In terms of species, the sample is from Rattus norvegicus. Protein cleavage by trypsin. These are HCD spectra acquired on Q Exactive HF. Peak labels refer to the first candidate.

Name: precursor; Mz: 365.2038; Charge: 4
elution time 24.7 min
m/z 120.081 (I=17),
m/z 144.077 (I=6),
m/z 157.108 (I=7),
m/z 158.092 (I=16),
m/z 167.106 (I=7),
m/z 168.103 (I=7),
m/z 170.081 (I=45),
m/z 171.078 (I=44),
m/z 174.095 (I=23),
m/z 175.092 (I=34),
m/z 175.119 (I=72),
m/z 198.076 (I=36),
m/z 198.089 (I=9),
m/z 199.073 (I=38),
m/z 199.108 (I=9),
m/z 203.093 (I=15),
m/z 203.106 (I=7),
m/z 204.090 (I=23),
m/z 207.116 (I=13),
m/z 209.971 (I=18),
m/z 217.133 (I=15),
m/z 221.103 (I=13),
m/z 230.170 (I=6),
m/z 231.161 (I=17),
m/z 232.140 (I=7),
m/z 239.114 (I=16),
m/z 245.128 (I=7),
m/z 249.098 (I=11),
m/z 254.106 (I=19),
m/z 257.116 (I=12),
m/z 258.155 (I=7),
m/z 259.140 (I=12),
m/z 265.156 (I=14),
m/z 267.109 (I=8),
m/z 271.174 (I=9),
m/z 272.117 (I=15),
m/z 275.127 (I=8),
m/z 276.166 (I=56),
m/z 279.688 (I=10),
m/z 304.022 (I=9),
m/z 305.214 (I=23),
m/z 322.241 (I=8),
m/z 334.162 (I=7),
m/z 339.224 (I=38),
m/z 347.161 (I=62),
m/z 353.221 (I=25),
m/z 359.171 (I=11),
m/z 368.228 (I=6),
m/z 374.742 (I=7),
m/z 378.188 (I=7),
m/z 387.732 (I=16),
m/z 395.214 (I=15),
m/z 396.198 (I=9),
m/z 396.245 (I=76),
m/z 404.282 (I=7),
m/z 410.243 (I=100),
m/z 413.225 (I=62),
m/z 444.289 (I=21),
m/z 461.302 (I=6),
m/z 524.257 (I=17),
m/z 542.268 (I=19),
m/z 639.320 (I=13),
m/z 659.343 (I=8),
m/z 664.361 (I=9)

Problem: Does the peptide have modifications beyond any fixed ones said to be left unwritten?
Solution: The answer is yes: a TMTpro tag on the N-terminus.

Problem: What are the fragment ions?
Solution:
| m/z | ion |
|---|---|
| 175.12 | y1 +R |
| 276.17 | y2 +T |
| 413.23 | y3 +H |
| 207.12 | y3^2 |
| 542.27 | y4 +E |
| 639.32 | y5 +P |
| 231.16 | b1^2 +[+304.2071]-R |
| 279.69 | b2^2 +P |
| 353.22 | b3^2 +F |
| 410.24 | b4^2 +N |
| 157.11 | y1-H2O |
| 158.09 | y1-NH3 |
| 258.16 | y2-H2O |
| 259.14 | y2-NH3 |
| 395.21 | y3-H2O |
| 396.20 | y3-NH3 |
| 524.26 | y4-H2O |
| 271.17 | b2-NH3^2 |
| 359.17 | PFN internal |
| 120.08 | Imm-F |
| 305.21 | whole tag |

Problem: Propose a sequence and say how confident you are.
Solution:
- [+304.2071]-RPFNPEHTR, 99%

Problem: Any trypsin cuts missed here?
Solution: The peptide contains none.

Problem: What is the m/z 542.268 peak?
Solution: Peak at m/z 542.268, assigned y4: the last 4 residues (EHTR), charge 1+.

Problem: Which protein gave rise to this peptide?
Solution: Alpha-1-antiproteinase (Serpina1, P17475), residues 214 to 222 (shared; other genes: 1).

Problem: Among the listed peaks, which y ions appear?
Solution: y1, y2, y3, y4 and y5.